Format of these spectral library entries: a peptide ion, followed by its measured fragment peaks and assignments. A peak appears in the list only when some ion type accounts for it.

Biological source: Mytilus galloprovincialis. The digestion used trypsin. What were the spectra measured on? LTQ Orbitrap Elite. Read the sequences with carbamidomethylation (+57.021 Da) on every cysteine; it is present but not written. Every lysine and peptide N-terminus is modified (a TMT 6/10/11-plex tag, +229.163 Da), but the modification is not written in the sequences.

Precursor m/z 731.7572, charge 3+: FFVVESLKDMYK
120.081:17 <imm. F>;136.076:5 <imm. Y>;230.170:100 <tag ion>;349.243:15 <a1>;376.276:17 <y1>;377.238:29 <b1>;
496.311:5 <a2>;524.307:29 <b2>;539.339:13 <y2>;595.380:4 <a3>;623.375:26 <b3>;670.379:12 <y3>;
694.447:3 <a4>;722.447:14 <b4>;762.446:2 <b9++>;785.407:9 <y4>;851.487:12 <b5>;920.504:3 <b6-H2O>;
938.515:6 <b6>;1051.594:3 <b7>;1342.773:2 <y7>
P(correct): 0.99

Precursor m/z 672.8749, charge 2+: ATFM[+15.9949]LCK
120.080:7 <imm. F>;133.043:2 <imm. C(cam)>;230.170:100 <tag ion>;273.212:16 <a1>;301.207:20 <b1>;374.260:6 <a2>;
376.276:16 <y1>;402.255:21 <b2>;521.327:37 <a3>;536.306:16 <y2>;549.323:14 <b3>;632.360:13 <y3-NH3>;
640.871:4 <parent-CH4SO++>;649.389:10 <y3>;732.427:9 <y4-CH4SO>;745.439:5 <b5-CH4SO>;879.496:9 <y5-CH4SO>;905.468:3 <b6-CH4SO>
P(correct): 0.95

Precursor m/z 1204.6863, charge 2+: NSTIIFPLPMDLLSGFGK
120.080:6 <imm. F>;230.170:58 <tag ion>;344.128:40 <internal-PMD>;344.213:19 <b1>;376.274:6 <y1>;403.250:9 <a2>;
431.244:41 <b2>;433.297:18 <y2>;457.210:16 <internal-LPMD>;504.297:29 <a3>;514.282:10 <b3-H2O>;532.292:100 <b3>;
580.364:6 <y3>;617.382:38 <a4>;627.364:14 <b4-H2O>;637.385:12 <y4>;645.376:96 <b4>;667.348:6 <internal-PLPMDL>;
724.419:33 <y5>;730.462:13 <a5>;758.458:60 <b5>;837.504:12 <y6>;877.529:13 <a6>;905.523:28 <b6>;
950.583:9 <y7>;1293.696:21 <y10>;1503.824:10 <y12>
P(correct): 0.99